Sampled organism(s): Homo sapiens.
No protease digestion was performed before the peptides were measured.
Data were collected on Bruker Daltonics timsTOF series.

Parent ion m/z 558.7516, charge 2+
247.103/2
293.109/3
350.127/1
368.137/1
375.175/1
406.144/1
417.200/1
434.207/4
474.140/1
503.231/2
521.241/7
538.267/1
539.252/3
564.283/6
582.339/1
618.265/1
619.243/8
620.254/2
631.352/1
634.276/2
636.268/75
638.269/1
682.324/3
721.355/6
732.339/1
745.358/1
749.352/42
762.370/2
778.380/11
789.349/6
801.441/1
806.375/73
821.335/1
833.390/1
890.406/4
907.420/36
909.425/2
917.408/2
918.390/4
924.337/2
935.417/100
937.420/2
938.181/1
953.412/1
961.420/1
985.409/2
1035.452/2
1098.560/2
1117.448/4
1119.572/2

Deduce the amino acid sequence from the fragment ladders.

Neutral precursor mass: 1115.489 Da, from m/z 558.7516 at charge 2+.

Starting from a proton (1.007), the b series reads from the N-terminus:
b? 434.207: +433.200 = residues left unassigned
b? 521.241: +87.034 = S
b? 636.268: +115.027 = D
b? 749.352: +113.084 = L/I
b? 806.375: +57.023 = G
b? 935.417: +129.042 = E
Final b -> MH+ less water: 163.07 = Y

What the steps support is <433.200>SDLGEY; they leave the rest open. L = Leu or Ile.

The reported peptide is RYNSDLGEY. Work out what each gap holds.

RYN accounts for the 433.200 gap (calc. 433.207).
Total: 1115.488 Da calculated, 1115.489 Da from the precursor.

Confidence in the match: 99%
Assigned peaks:
mz,ion
368.137,y3
434.207,b3
521.241,b4
636.268,b5
749.352,b6
375.175,b6²⁺
806.375,b7
935.417,b8
293.109,y2-H2O
350.127,y3-H2O
503.231,b4-H2O
618.265,b5-H2O
619.243,b5-NH3
732.339,b6-NH3
789.349,b7-NH3
917.408,b8-H2O
918.390,b8-NH3
721.355,a6
778.380,a7
907.420,a8
620.254,b5-NH3+i